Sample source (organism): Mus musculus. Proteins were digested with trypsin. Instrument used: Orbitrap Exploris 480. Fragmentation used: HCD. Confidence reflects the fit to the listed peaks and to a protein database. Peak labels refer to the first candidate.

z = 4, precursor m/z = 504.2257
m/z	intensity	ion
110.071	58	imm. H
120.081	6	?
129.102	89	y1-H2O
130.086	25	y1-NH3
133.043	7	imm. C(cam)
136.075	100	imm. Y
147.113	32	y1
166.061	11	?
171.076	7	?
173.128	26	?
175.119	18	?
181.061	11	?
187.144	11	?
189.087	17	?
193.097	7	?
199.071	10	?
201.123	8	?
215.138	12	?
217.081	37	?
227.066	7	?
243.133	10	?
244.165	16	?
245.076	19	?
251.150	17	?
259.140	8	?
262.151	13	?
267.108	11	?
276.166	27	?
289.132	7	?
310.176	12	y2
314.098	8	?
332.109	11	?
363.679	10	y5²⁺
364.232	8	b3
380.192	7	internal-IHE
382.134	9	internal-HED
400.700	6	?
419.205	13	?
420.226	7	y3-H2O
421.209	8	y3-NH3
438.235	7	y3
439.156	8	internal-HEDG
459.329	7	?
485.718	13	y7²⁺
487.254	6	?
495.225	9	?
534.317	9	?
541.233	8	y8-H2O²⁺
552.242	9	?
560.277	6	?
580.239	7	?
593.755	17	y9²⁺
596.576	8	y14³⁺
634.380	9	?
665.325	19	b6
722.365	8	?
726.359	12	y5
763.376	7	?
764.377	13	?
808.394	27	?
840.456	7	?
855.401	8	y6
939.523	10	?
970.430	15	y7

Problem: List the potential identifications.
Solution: IIHEDGYSEDEC[Carbamidomethyl]KQYK
Confidence: almost certain, 99%
Runners-up: n/a
Probably co-isolated: DESLKVDEHLAKK [z=3] - b2 245.076, b3 332.109, y4 459.329, y7 840.456, y8 939.523